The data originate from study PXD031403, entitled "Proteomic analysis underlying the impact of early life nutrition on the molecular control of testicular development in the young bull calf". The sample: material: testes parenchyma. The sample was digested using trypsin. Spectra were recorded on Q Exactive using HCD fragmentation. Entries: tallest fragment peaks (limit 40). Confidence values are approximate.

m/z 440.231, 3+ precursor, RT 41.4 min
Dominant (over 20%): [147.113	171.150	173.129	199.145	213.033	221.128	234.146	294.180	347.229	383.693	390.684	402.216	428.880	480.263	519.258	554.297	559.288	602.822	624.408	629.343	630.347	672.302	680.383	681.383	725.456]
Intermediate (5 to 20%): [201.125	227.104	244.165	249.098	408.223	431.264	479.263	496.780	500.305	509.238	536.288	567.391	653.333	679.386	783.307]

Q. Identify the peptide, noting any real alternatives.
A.
#1 NPDNDRFILSK - firm

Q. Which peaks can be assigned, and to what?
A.
m/z 147.113: y1
m/z 234.146: y2
m/z 347.229: y3
m/z 402.216: y10^3
m/z 496.780: y8^2
m/z 554.297: y9^2
m/z 602.822: y10^2